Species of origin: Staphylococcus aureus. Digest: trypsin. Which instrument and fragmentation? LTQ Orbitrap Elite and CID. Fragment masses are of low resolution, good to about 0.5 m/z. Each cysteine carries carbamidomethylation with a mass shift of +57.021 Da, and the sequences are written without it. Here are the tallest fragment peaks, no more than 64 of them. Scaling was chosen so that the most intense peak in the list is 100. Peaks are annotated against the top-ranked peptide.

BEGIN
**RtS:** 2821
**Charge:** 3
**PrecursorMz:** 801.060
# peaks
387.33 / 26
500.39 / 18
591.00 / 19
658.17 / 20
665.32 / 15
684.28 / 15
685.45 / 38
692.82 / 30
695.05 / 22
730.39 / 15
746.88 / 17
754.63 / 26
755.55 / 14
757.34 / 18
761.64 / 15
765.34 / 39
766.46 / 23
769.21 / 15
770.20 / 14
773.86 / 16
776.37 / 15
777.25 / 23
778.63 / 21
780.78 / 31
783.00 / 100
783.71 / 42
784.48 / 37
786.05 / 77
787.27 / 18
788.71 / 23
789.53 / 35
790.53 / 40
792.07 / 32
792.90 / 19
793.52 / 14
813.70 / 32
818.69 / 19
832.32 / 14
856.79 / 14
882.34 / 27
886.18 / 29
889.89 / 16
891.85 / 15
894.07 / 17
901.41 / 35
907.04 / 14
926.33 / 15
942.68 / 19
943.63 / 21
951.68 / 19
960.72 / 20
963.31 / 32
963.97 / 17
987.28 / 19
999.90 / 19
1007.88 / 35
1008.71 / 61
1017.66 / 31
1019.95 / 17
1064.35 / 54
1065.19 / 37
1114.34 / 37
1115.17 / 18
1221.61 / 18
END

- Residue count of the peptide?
  Residues: 20.

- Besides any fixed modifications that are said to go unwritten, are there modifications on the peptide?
  No, nothing to report.

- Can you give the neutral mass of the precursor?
  Taking the proton mass 1.00728 off the m/z and then multiplying by 3 gives 2400.158 Da.

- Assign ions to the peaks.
  y3 +IVR	387.33
y4 +L	500.39
y6 +NA	685.45
y7 +Q	813.70
y8 +F	960.72
y9 +G	1017.66
y10++ +Y	591.00
y18++	1064.35
b5	665.32
b10	1221.61
b11++ +Y	692.82
b16++	951.68
b17++ +L	1007.88
b19++ +IV	1114.34
y8-NH3	943.63
b6-H2O	776.37
b6-NH3	777.25
b13-H2O++	786.05
b15-H2O++	907.04

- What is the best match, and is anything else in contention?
  NCDQFEKLGEYGFQNALIVR
Confidence: firm, 99%

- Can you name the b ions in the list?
  b5, b10, b11, b16, b17 and b19.

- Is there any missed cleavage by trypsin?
  The chain stayed uncut after K7, which makes 1.

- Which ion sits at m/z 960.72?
  m/z 960.72 represents y8, namely the last 8 residues (FQNALIVR), charge 1+.